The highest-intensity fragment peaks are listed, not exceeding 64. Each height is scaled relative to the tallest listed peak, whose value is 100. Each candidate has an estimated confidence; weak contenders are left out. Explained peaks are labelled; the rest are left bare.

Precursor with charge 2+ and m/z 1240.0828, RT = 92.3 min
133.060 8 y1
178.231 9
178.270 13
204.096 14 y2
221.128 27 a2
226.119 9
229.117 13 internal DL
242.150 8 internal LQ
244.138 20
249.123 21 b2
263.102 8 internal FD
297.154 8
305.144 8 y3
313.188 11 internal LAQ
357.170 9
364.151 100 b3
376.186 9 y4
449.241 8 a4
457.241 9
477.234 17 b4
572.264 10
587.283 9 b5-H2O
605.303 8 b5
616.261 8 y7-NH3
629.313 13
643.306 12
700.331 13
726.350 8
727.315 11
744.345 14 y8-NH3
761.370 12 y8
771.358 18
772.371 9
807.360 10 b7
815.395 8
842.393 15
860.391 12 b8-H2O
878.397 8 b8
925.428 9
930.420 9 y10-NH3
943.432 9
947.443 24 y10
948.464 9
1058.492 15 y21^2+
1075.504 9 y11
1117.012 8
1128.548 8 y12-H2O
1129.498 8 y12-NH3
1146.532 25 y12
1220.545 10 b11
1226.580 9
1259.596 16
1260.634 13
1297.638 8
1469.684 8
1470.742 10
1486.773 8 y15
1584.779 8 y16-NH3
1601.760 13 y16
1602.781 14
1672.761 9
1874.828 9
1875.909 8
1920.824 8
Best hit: TFDLQSDAN[Deamidated]NILAQGEKDAAATAN
Conf.: more likely than not
Other contenders: TFDLQSDANN[Deamidated]ILAQGEKDAAATAN (less likely)
Localization is not certain.
Precursor neutral mass: 2478.151 Da

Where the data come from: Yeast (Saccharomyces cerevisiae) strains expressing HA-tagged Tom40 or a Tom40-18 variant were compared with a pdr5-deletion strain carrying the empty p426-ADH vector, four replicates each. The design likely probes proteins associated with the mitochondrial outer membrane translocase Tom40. Sample conditions: organism: Saccharomyces cerevisiae. Proteins were proteolysed with trypsin. Fragmented using HCD.